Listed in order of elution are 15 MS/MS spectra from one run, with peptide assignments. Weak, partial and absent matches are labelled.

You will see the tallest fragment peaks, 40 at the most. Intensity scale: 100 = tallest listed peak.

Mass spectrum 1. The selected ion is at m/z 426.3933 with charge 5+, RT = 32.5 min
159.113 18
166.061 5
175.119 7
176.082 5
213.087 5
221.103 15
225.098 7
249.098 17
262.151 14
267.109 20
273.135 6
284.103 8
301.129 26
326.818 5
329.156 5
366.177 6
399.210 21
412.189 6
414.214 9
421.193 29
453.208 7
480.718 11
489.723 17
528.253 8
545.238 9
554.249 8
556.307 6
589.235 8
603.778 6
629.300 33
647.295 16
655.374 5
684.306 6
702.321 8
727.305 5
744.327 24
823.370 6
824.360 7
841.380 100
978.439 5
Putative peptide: LYHSSNMSVEHPDTEHSR via the M+2 peak
Confidence in the match: near certain, 99%
Not ruled out: none close
Elemental formula: C88H132N28O32S | Taxon: Segatella baroniae | Stretches of unproven order: L1-H3, S4-N6
Peak labels: 175.12: y1; 213.09: int(PD); 225.10: int(HS); 249.10: int(EH-H2O); 262.15: y2; 267.11: int(EH); 273.14: int(YH-CO); 301.13: int(YH); 326.82: y8^3+; 366.18: int(VEH); 399.21: y3; 412.19: y7-H2O^2+; 414.21: b3; 421.19: y7^2+; 453.21: int(SVEH); 480.72: y8-H2O^2+; 489.72: y8^2+; 528.25: y4; 545.24: y9-H2O^2+; 554.25: y9^2+; 603.78: y10^2+; 629.30: y5; 647.30: y11^2+; 684.31: b6-H2O; 702.32: b6; 727.31: y6-NH3; 744.33: y6; 823.37: y7-H2O; 824.36: y7-NH3; 841.38: y7; 978.44: y8

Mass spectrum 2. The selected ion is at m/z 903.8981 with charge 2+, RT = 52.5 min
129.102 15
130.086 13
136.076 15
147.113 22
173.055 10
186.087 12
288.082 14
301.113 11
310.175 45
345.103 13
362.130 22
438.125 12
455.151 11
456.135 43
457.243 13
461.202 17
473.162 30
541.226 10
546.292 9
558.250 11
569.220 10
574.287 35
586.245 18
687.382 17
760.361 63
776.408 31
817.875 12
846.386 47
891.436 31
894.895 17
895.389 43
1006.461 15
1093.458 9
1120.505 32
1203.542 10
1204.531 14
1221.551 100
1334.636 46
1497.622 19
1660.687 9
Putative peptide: N(+0.98)GDGQITNDDRYFYK
Confidence in the match: near certain, 99%
Not ruled out: none close
Elemental formula: C78H111N21O29 | Precursor error: -2.2 ppm | Taxon: Segatella baroniae | Stretches of unproven order: R11-Y12
Peak labels: 129.10: y1-H2O; 130.09: y1-NH3; 136.08: Imm-Y; 147.11: y1; 173.06: b2; 186.09: int(GQ); 288.08: b3; 301.11: int(DGQ); 310.18: y2; 345.10: b4; 455.15: b5-H2O; 456.14: b5-NH3; 457.24: y3; 473.16: b5; 558.25: a6; 569.22: b6-NH3; 586.25: b6; 760.36: y12^2+; 776.41: y5; 817.88: y13^2+; 846.39: y14^2+; 891.44: y6; 894.90: precursor-H2O^2+; 895.39: precursor-NH3^2+; 1006.46: y7; 1120.51: y8; 1203.54: y9-H2O; 1204.53: y9-NH3; 1221.55: y9; 1334.64: y10; 1497.62: b13; 1660.69: b14

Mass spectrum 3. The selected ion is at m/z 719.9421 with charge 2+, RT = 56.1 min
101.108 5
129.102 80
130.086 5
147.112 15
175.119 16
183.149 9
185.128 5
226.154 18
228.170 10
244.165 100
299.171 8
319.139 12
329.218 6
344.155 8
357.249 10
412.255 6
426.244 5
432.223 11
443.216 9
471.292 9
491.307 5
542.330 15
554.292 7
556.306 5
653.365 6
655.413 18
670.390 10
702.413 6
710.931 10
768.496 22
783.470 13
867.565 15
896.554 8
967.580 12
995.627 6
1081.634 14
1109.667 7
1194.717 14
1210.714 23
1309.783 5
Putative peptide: KVTNQVILANLPK via the M+1 peak
Confidence in the match: near certain, 99%
Not ruled out: none close
Elemental formula: C65H116N18O18 | Taxon: Segatella baroniae | Stretches of unproven order: none
Peak labels: 101.11: a1; 129.10: y1-H2O; 130.09: y1-NH3; 147.11: y1; 185.13: int(LA); 226.15: y2-H2O; 228.17: b2; 244.17: y2; 299.17: int(LAN); 329.22: b3; 344.16: int(TNQ); 357.25: y3; 412.26: int(ILAN); 471.29: y4; 542.33: y5; 554.29: b5-NH3; 653.37: b6-NH3; 655.41: y6; 670.39: b6; 710.93: precursor-NH3^2+; 768.50: y7; 783.47: b7; 867.57: y8; 896.55: b8; 995.63: y9; 1081.63: b10; 1109.67: y10; 1194.72: b11; 1210.71: y11; 1309.78: y12

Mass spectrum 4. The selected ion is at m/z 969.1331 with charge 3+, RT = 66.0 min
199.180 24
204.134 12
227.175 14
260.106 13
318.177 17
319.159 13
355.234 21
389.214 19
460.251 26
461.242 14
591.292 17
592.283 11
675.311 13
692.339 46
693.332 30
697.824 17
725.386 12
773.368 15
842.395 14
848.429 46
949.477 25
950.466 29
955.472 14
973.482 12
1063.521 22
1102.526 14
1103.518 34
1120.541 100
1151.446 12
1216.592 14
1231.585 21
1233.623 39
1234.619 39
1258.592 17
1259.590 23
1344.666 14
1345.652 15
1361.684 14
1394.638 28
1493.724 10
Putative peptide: IIQSDDTSLSGNYM(+15.99)QIGNTGVTMAANGK via the M+3 peak
Confidence in the match: very likely, 90%
Not ruled out: none close
Elemental formula: C119H196N34O46S2 | Taxon: Segatella baroniae | Stretches of unproven order: S4-T7, S8-L9, S10-N12, G20-V21, G27-K28
Peak labels: 199.18: a2; 204.13: y2; 227.18: b2; 318.18: y3; 355.23: b3; 389.21: y4; 460.25: y5; 591.29: y6; 675.31: y7-NH3; 692.34: y7; 773.37: b7; 842.40: b8-H2O; 848.43: y9; 949.48: y10; 955.47: b9-H2O; 973.48: b9; 1063.52: y11; 1102.53: y12-H2O; 1103.52: y12-NH3; 1120.54: y12; 1216.59: y13-NH3; 1231.59: b12; 1233.62: y13; 1234.62: y13 13C; 1344.67: y14-NH3; 1361.68: y14; 1394.64: b13

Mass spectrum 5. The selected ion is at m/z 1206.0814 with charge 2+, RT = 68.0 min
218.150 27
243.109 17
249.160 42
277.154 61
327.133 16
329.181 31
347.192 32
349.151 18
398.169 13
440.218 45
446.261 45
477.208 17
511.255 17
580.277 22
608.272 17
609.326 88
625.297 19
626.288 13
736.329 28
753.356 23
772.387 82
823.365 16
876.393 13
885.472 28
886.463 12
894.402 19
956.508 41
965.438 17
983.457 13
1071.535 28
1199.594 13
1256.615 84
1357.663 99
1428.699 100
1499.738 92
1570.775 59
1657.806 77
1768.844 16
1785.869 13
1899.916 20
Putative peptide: LYYANQSAAATGQDALYYVEAK via the M+1 peak
Confidence in the match: near certain, 99%
Not ruled out: none close
Elemental formula: C109H160N26O36 | Taxon: Segatella baroniae | Stretches of unproven order: L1-Y2, A21-K22
Peak labels: 218.15: y2; 243.11: int(NQ); 249.16: a2; 277.15: b2; 327.13: int(YY); 329.18: y3-H2O; 347.19: y3; 349.15: int(YAN); 398.17: int(YYA); 440.22: b3; 446.26: y4; 477.21: int(YANQ); 511.26: b4; 608.27: b5-NH3; 609.33: y5; 625.30: b5; 736.33: b6-NH3; 753.36: b6; 772.39: y6; 823.37: b7-NH3; 885.47: y7; 894.40: b8-NH3; 956.51: y8; 965.44: b9-NH3; 1071.54: y9; 1199.59: y10; 1256.62: y11; 1357.66: y12; 1428.70: y13; 1499.74: y14; 1570.78: y15; 1657.81: y16; 1768.84: y17-NH3; 1785.87: y17; 1899.92: y18

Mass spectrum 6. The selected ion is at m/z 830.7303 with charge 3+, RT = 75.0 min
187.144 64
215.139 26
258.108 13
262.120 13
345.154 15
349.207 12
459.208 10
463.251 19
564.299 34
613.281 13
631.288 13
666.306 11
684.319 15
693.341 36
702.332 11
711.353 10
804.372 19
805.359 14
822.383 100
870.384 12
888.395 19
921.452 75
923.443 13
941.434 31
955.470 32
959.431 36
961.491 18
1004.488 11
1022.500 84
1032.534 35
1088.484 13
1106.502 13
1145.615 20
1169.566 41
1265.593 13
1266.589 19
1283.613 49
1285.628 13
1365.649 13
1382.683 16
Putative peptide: TLEDATAGEAFVNFTVEETNTTK via the M+2 peak
Confidence in the match: near certain, 99%
Not ruled out: none close
Elemental formula: C107H166N26O42 | Taxon: Segatella baroniae | Stretches of unproven order: T1-L2, E3-D4, A5-T6, G8-E9, T21-K23
Peak labels: 187.14: a2; 215.14: b2; 258.11: int(AGE); 262.12: int(NF); 349.21: y3; 459.21: b4; 463.25: y4; 564.30: y5; 613.28: b6-H2O; 631.29: b6; 684.32: b7-H2O; 693.34: y6; 702.33: b7; 804.37: y7-H2O; 805.36: y7-NH3; 822.38: y7; 870.38: b9-H2O; 888.40: b9; 921.45: y8; 959.43: b10; 1004.49: y9-H2O; 1022.50: y9; 1088.48: b11-H2O; 1106.50: b11; 1169.57: y10; 1265.59: y11-H2O; 1266.59: y11-NH3; 1283.61: y11; 1365.65: y12-NH3; 1382.68: y12

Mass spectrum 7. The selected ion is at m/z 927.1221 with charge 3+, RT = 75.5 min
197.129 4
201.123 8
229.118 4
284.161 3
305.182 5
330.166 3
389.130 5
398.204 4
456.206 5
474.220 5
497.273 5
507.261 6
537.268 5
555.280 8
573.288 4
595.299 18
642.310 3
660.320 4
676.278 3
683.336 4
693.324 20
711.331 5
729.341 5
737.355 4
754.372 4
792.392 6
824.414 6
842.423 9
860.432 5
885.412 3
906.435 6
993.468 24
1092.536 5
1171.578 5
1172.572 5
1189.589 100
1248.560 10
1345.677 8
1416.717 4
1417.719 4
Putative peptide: DLTGSVSSISADDIAGVPVSNVGEAMTGK via the M+2 peak
Confidence in the match: near certain, 99%
Not ruled out: none close
Elemental formula: C115H193N31O46S | Taxon: Segatella baroniae | Stretches of unproven order: D1-L2, G4-S5, S8-I9, S10-D13, G16-V17, G23-E24, A25-M26, T27-K29
Peak labels: 197.13: int(VP); 201.12: a2; 229.12: b2; 284.16: int(PVS); 305.18: y3; 330.17: b3; 389.13: int(SADD); 398.20: int(PVSN); 456.21: b5-H2O; 474.22: b5; 497.27: int(PVSNV); 507.26: y5; 555.28: b6-H2O; 573.29: b6; 595.30: y12^2+; 642.31: b7-H2O; 660.32: b7; 693.32: y7; 729.34: b8-H2O; 792.39: y8; 842.42: b9-H2O; 860.43: b9; 906.44: y9; 993.47: y10; 1092.54: y11; 1171.58: y12-H2O; 1172.57: y12-NH3; 1189.59: y12; 1248.56: b13; 1345.68: y14; 1416.72: y15; 1417.72: y15 13C

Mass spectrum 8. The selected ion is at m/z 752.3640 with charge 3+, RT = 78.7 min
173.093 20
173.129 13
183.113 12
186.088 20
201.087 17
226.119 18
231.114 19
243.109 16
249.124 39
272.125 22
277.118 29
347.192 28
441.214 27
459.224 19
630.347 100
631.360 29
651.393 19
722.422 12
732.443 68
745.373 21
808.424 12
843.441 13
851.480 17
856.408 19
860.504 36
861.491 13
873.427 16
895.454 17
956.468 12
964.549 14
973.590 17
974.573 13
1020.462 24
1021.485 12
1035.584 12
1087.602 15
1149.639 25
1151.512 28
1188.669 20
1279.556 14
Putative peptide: EFLSIAEALQMM(+15.99)QDPSVAEK via the M+2 peak
Confidence in the match: very likely, 85%
Not ruled out: something unlisted [long shot, 15%]
Elemental formula: C97H157N23O34S2 | Taxon: Segatella baroniae | Stretches of unproven order: E1-F2, L3-L9, P15-V17, A18-K20
Peak labels: 249.12: a2; 272.13: int(AEA); 277.12: b2; 347.19: y3; 459.22: b4-H2O; 630.35: y6; 745.37: y7; 843.44: b8-H2O; 856.41: y8-NH3; 873.43: y8; 956.47: y9-CH4SO; 1020.46: y9; 1151.51: y10; 1279.56: y11

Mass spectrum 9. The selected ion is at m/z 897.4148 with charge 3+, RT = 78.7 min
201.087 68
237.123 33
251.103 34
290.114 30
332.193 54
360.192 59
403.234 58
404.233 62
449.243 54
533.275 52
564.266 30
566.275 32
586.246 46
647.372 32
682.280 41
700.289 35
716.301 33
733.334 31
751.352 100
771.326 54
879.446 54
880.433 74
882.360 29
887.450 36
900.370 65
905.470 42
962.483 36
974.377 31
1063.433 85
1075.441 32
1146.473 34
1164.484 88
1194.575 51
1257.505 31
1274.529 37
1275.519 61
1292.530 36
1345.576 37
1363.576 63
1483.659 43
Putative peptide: LTYALDEVGYSIAQTYEANHTEEA via the M+2 peak
Confidence in the match: very likely, 90%
Not ruled out: none close
Elemental formula: C118H174N28O44 | Taxon: Segatella baroniae | Stretches of unproven order: L1-A4, L5-G9, Y10-I12, H20-A24
Peak labels: 201.09: y2-H2O; 251.10: int(YS); 360.19: b3-H2O; 449.24: b4; 586.25: y5; 700.29: y6; 771.33: y7; 882.36: y8-H2O; 887.45: b8-H2O; 900.37: y8; 962.48: b9; 1063.43: y9; 1146.47: y10-H2O; 1164.48: y10; 1194.58: b11-H2O; 1274.53: y11-H2O; 1275.52: y11-NH3; 1292.53: y11; 1345.58: y12-H2O; 1363.58: y12

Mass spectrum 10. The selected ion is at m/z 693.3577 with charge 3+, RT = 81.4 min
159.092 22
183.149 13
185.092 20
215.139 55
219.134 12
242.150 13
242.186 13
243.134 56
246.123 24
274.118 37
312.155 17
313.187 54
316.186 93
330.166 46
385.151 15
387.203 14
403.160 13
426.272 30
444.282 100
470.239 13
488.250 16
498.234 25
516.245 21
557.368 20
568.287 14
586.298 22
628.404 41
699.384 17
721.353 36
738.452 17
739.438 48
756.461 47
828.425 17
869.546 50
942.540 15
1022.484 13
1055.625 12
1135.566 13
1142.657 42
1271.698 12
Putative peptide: ASIEALM(+15.99)PIIDSVGGMDTIK via the M+1 peak
Confidence in the match: toss-up, 60%
Not ruled out: something unlisted [toss-up, 40%]
Peak labels: 242.19: y2-H2O; 568.29: y11^2+; 721.35: y7; 1022.48: y10; 1135.57: y11

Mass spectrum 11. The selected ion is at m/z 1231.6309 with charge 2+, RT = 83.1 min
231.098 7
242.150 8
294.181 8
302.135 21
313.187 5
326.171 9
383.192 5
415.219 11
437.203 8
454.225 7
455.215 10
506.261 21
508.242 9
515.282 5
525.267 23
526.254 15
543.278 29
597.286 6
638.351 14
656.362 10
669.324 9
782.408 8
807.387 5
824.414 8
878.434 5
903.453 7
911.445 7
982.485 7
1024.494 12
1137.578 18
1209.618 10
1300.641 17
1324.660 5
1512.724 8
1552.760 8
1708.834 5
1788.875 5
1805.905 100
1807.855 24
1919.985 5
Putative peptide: QLTEAIPGVEVDNLAELYPDFK via the M+1 peak
Confidence in the match: near certain, 99%
Not ruled out: none close
Elemental formula: C112H173N25O37 | Taxon: Segatella baroniae | Stretches of unproven order: Q1-L2, T3-A5, G8-V9, E10-D12, N13-L14, P19-D20, F21-K22
Peak labels: 231.10: int(TE); 242.15: b2; 294.18: y2; 302.14: int(TEA); 326.17: b3-NH3; 383.19: int(PGVE); 415.22: int(LTEA); 454.23: b4-H2O; 455.22: b4-NH3; 506.26: y4; 515.28: a5; 525.27: b5-H2O; 526.25: b5-NH3; 543.28: b5; 597.29: int(PGVEVD); 638.35: b6-H2O; 656.36: b6; 669.32: y5; 782.41: y6; 903.45: y16^2+; 911.45: y7; 982.49: y8; 1209.62: y10; 1552.76: y13; 1708.83: y15; 1788.88: y16-NH3; 1805.91: y16

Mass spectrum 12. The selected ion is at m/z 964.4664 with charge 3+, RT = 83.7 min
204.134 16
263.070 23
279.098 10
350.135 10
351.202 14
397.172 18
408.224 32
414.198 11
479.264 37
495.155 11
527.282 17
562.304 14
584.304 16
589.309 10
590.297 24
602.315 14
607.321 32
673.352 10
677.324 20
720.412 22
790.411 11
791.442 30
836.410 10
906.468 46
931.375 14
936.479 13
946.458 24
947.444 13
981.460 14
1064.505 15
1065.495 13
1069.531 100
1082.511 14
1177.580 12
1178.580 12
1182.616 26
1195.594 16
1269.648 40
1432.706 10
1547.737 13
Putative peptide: QLDGLGPNGETIM(+15.99)DYSIYDAIQAGFGK via the M+2 peak
Confidence in the match: very likely, 90%
Not ruled out: none close
Elemental formula: C127H193N31O44S | Taxon: Segatella baroniae | Stretches of unproven order: Q1-G4, P7-E10, A20-I21, G26-K27
Peak labels: 204.13: y2; 263.07: int(M(+15.99)D); 279.10: int(DY); 350.14: int(YDA); 351.20: y3; 397.17: b4-NH3; 408.22: y4; 414.20: b4; 479.26: y5; 527.28: b5; 584.30: b6; 590.30: y6-NH3; 607.32: y6; 791.44: y8; 906.47: y9; 981.46: b10; 1064.51: b11-H2O; 1069.53: y10; 1082.51: b11; 1177.58: b12-H2O; 1178.58: b12-H2O 13C; 1182.62: y11; 1195.59: b12; 1269.65: y12; 1432.71: y13; 1547.74: y14

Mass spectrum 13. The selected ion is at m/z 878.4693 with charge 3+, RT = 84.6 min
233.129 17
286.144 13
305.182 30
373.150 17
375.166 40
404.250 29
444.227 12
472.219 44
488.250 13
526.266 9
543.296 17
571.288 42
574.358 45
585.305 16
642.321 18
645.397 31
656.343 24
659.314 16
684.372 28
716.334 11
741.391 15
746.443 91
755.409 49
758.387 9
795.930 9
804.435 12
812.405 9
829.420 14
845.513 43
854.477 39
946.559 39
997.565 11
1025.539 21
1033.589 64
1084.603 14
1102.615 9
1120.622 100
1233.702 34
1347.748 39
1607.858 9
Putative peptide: VGEWVIAVGNPYNLSSTVTAGIVSAK via the M+1 peak
Confidence in the match: near certain, 99%
Not ruled out: none close
Elemental formula: C119H190N30O37 | Taxon: Segatella baroniae | Stretches of unproven order: V1-W4, G9-N10, P11-Y12, G21-I22, S24-K26
Peak labels: 305.18: y3; 373.15: int(GEW); 375.17: int(NPY); 404.25: y4; 444.23: a4; 472.22: b4; 488.25: int(PYNL); 543.30: a5; 571.29: b5; 574.36: y6; 645.40: y7; 684.37: b6; 746.44: y8; 755.41: b7; 795.93: y16-NH3^2+; 804.44: y16^2+; 845.51: y9; 854.48: b8; 946.56: y10; 1025.54: b10; 1033.59: y11; 1102.62: y12-H2O; 1120.62: y12; 1233.70: y13; 1347.75: y14; 1607.86: y16

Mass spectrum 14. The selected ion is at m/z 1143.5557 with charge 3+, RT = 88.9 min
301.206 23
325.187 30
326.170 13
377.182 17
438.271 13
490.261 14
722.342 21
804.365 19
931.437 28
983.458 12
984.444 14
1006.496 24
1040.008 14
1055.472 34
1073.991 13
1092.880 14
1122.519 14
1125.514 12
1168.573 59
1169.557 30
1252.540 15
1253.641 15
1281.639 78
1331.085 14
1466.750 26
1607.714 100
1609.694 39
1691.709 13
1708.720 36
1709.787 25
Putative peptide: LHPDYEASAAIIPNLLTPEEMDNAVTMLSDR via the M+2 peak
Confidence in the match: toss-up, 45%
Not ruled out: LHPDYEASAAIIPN(+0.98)LLTPEEMDNAVTMLSDR via the M+1 peak [toss-up, 40%]
A deamidated peptide is hard to tell from a heavier isotope of the unmodified one.
Taxon: Segatella baroniae
Peak labels (first sequence): 325.19: int(IPN); 377.18: y3; 438.27: int(IIPN); 490.26: y4; 722.34: y6; 804.37: y14^2+; 984.44: b9; 1006.50: y9; 1055.47: b10; 1168.57: b11; 1253.64: a12; 1281.64: b12; 1607.71: y14; 1691.71: y15-NH3; 1708.72: y15

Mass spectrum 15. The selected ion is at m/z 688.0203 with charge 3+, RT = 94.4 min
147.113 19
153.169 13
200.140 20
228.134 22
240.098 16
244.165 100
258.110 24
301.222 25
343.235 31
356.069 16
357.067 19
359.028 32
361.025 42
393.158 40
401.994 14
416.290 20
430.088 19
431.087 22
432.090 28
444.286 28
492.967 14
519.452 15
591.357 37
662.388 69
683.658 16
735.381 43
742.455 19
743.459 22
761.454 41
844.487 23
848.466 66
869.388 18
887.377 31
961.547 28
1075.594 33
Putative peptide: NNGGGSLSEAVNIINMFVPK via the M+1 peak
Confidence in the match: very likely, 90%
Not ruled out: none close
Elemental formula: C89H145N25O29S | Taxon: Segatella baroniae | Stretches of unproven order: N1-A10, N15-F17
Peak labels: 147.11: y1; 244.17: y2; 343.24: y3; 393.16: int(NMF); 735.38: y6; 848.47: y7; 869.39: b10-H2O; 887.38: b10; 961.55: y8; 1075.59: y9

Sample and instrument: The sample was prepared from Segatella baroniae B14. Sample conditions: strain: B14; material: cells; medium: M2-B. enzyme=trypsin. Data were collected with HCD fragmentation on Q Exactive HF.